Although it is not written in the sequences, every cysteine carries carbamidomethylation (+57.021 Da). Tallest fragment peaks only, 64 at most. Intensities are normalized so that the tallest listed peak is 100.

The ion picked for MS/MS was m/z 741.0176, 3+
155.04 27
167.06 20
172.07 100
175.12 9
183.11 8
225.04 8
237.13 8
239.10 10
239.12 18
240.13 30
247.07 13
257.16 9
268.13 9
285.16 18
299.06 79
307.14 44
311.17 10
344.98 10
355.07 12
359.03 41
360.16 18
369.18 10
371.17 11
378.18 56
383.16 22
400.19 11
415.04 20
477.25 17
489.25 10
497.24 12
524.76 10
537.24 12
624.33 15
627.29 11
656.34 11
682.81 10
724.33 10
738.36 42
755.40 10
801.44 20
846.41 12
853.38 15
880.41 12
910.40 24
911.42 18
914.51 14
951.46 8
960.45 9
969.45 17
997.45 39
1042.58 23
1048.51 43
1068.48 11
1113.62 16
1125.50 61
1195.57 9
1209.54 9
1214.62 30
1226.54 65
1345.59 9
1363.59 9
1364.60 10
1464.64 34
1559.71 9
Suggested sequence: GNLDMLITHTGASGN(+0.98)NFVACK (prob. 95%)
Elemental formula: C93H149N27O32S2; Calculated monoisotopic mass: 2220.0303 Da; Mass error: +0.3 ppm; Explained intensity: 57%; Cleavages seen: 16 of 20; From protein: ribonuclease T1 (SMACR_02723, A0A8S9A2Z7); Residues the ladder does not order: G1-N2, M5-I7, C20-K21
Ions assigned:
155.04 b2-NH3
172.07 b2
247.07 int. DM
257.16 a3
268.13 b3-NH3
285.16 b3
307.14 y2
360.16 int. LDM
378.18 y3
383.16 b4-NH3
400.19 b4
477.25 y4
489.25 b9-H2O^2
624.33 y5
627.29 b6-NH3
724.33 y14-NH3^2
738.36 y6
853.38 y7
910.40 y8
911.42 y17^2
960.45 y18-NH3^2
997.45 y9
1068.48 y10
1125.50 y11
1209.54 y12-NH3
1226.54 y12
1345.59 y13-H2O
1363.59 y13
1364.60 y13+i
1464.64 y14
1559.71 y15-H2O

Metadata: This sample is of Sordaria macrospora origin. Sample conditions: strain: R19027 (wild type); genotype: wild type; genome: PRJNA391581; material: mycelium; time: 7 days; medium: BMM liquid medium; method: trypsin digestion, pH 8. Proteins were digested with trypsin.